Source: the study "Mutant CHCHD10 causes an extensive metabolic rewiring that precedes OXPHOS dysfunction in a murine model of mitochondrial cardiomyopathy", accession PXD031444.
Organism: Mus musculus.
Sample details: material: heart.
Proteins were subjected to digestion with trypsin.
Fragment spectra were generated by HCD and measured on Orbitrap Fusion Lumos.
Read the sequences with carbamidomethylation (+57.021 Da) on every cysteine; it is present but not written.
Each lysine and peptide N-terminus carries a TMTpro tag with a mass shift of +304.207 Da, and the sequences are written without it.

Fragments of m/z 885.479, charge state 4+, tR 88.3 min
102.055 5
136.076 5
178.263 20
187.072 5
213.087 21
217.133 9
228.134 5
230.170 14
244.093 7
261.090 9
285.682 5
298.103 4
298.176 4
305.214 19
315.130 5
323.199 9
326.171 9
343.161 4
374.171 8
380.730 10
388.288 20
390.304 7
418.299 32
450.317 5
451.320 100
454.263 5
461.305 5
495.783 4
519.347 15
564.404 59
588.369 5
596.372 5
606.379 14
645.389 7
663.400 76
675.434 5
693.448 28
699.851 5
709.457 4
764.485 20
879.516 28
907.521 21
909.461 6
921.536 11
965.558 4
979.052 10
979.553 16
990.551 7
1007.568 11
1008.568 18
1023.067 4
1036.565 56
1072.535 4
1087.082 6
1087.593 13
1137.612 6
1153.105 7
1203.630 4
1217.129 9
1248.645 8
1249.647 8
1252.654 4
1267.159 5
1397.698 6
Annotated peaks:
imm E: 102.055
imm Y: 136.076
int. DA: 187.072
int. PD: 213.087
int. VQ: 228.134
int. QD: 244.093
int. EM: 261.090
intact tag: 305.214
int. QDA: 315.130
int. PDL: 326.171
int. VQD: 343.161
int. PFE: 374.171
a1: 390.304
b1: 418.299
y1: 451.320
b2: 519.347
y2: 564.404
b3-H2O: 588.369
int. YK: 596.372
b3: 606.379
b4-H2O: 645.389
b4: 663.400
y3-H2O: 675.434
y3: 693.448
int. LYK: 709.457
y4: 764.485
y5: 879.516
b6: 907.521
int. PDLYK: 921.536
b12++: 979.052
b12++ iso1: 979.553
y6-NH3: 990.551
y6: 1007.568
a7: 1008.568
b7: 1036.565
b14++: 1087.082
y14-NH3++: 1137.612
y15++: 1203.630
b16++: 1217.129
b9: 1248.645
b9 iso1: 1249.647
Sequences that fit:
1. ITSGPFEPDLYKSEMEVQDAELK - 99%
Elemental formula: C140[13C]21H255N29[15N]6O50S
Calculated monoisotopic mass: 3537.8734 Da
Explained intensity: 80%
Cleavages seen: 17 of 22
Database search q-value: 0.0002